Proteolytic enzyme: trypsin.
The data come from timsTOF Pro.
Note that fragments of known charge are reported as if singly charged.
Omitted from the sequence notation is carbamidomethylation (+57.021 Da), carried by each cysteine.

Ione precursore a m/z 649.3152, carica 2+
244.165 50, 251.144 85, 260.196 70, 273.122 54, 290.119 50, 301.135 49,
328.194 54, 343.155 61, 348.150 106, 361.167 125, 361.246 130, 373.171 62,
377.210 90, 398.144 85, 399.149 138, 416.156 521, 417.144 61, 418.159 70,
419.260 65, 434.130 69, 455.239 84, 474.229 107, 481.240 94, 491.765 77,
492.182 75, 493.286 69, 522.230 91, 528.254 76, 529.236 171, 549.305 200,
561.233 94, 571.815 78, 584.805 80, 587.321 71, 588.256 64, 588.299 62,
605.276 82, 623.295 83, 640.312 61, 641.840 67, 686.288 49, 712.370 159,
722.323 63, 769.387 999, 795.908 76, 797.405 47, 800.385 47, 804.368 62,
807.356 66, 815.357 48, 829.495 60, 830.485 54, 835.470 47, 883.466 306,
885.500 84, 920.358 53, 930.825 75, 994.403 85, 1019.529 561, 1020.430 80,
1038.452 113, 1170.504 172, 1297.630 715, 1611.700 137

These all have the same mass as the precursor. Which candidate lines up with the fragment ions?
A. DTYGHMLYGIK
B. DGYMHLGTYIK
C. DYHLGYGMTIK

Option C.

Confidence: confident, 99%
Fragment matches: y7 = 769.387, p = 1297.630, y9 = 1019.529, b3 = 416.156, y5 = 549.305, b4 = 529.236, y6 = 712.370, y3 = 361.246, b9 = 1038.452, b3-H2O = 398.144, b9-H2O = 1020.430, y2 = 260.196, p-H2O²⁺ = 640.312, GMT internal = 290.119